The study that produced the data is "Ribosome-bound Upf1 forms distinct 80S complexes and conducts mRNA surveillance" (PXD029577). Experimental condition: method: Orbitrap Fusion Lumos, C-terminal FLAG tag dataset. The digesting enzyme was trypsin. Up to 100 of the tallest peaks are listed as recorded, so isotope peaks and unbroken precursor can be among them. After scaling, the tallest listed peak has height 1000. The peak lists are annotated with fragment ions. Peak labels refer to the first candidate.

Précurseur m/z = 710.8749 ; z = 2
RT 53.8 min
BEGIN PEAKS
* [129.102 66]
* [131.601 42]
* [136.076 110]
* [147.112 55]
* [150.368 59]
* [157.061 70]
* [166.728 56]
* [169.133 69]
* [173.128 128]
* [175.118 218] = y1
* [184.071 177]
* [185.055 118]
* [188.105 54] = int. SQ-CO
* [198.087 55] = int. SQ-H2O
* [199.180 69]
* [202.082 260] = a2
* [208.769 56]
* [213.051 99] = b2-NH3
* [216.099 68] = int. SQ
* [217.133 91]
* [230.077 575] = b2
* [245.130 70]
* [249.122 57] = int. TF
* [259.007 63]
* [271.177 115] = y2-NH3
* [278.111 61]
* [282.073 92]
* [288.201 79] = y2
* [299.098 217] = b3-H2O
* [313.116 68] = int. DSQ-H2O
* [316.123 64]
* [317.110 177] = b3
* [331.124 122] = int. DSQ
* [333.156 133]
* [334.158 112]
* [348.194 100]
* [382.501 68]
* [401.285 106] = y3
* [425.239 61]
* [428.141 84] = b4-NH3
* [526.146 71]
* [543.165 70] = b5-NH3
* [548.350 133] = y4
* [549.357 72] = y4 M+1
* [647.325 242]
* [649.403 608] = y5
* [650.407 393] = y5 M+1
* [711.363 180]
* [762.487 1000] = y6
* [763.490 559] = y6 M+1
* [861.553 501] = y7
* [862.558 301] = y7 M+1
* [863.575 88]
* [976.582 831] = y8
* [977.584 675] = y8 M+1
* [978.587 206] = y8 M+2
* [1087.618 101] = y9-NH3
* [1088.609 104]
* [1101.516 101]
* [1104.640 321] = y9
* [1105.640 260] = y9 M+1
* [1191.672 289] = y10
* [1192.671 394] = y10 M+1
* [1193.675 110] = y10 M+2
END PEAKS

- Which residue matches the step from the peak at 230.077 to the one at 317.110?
  gap=87.033; residue=serine (S); residue mass=87.032

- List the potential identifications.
  NDSQDVITFLLR (very high, 99%)

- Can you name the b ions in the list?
  b2 and b3.